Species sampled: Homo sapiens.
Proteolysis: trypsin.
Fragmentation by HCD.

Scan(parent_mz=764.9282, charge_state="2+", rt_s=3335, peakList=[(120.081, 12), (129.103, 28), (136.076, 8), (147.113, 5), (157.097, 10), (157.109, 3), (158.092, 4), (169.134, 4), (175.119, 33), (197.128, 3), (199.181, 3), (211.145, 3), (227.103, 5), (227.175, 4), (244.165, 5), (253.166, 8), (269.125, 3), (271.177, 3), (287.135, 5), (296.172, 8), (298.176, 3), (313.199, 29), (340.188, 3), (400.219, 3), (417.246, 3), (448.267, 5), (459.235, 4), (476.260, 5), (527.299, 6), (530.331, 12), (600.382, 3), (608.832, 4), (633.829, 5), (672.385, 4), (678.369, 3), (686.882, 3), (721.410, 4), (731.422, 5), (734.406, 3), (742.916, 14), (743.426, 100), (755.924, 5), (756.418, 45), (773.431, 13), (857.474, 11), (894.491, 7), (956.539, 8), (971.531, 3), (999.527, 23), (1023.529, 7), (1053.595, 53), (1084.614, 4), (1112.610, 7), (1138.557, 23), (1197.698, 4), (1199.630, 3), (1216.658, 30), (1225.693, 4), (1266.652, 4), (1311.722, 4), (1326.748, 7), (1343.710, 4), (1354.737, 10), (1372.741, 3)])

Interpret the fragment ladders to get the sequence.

A precursor at m/z 764.9282 with charge 2+ means a neutral mass of 1527.842 Da.

y series, C-terminal end first, starting from the mass of water plus a proton (19.018):
y1 175.119: +156.101 = R
y3 417.246: +242.127 = a gap, perhaps E + L/I, or K + N
y4 530.331: +113.085 = L/I
y6 756.418: +226.087 = a gap, perhaps E + P
y7 857.474: +101.056 = T
y8 956.539: +99.065 = V
y9 1053.595: +97.056 = P
y10 1216.658: +163.063 = Y
Final y -> MH+: 312.19 = a mass that would fit R + R

b ladder from the N-terminus, baseline proton = 1.007:
b ion 157.097: +156.090 = a gap, perhaps R, or G + V
b ion 313.199: +156.102 = R
b ion 476.260: +163.061 = Y
b ion 672.385: +196.125 = a gap, perhaps P + V
b ion 773.431: +101.046 = T
b ion 999.527: +226.096 = a gap, perhaps E + P
b ion 1112.610: +113.083 = L/I
b ion 1225.693: +113.083 = L/I
b ion 1354.737: +129.044 = E
From the last b ion to the whole peptide (MH+, less water): 156.10 = R

What the steps support is <156.090>RYPVT<226.096>LLER; they leave the rest open. L is written for L/I.

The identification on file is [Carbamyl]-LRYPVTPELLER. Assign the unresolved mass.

[Carbamyl]-L weighs 156.090, for the gap of 156.090.
PE weighs 226.095, for the gap of 226.096.
The peptide's calculated mass is 1527.841 Da.

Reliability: confident
Fragment assignments: 175.119 [y_1] | 417.246 [y_3] | 530.331 [y_4] | 756.418 [y_6] | 857.474 [y_7] | 956.539 [y_8] | 1053.595 [y_9] | 527.299 [y_9^2] | 1216.658 [y_10] | 608.832 [y_10^2] | 686.882 [y_11^2] | 157.097 [b_1] | 313.199 [b_2] | 476.260 [b_3] | 672.385 [b_5] | 773.431 [b_6] | 999.527 [b_8] | 1112.610 [b_9] | 1225.693 [b_10] | 1354.737 [b_11] | 157.109 [y_1-H2O] | 158.092 [y_1-NH3] | 287.135 [y_2-NH3] | 400.219 [y_3-NH3] | 1199.630 [y_10-NH3] | 678.369 [y_11-NH3^2] | 296.172 [b_2-NH3] | 459.235 [b_3-NH3] | 129.103 [a_1] | 448.267 [a_3] | 971.531 [a_8] | 1084.614 [a_9] | 1197.698 [a_10] | 1326.748 [a_11] | 755.924 [parent-H2O^2] | 169.134 [internal PV-CO] | 197.128 [internal PV] | 199.181 [internal LL-CO] | 227.103 [internal PE] | 227.175 [internal LL] | 298.176 [internal PVT] | 340.188 [internal PEL] | 136.076 [imm Y]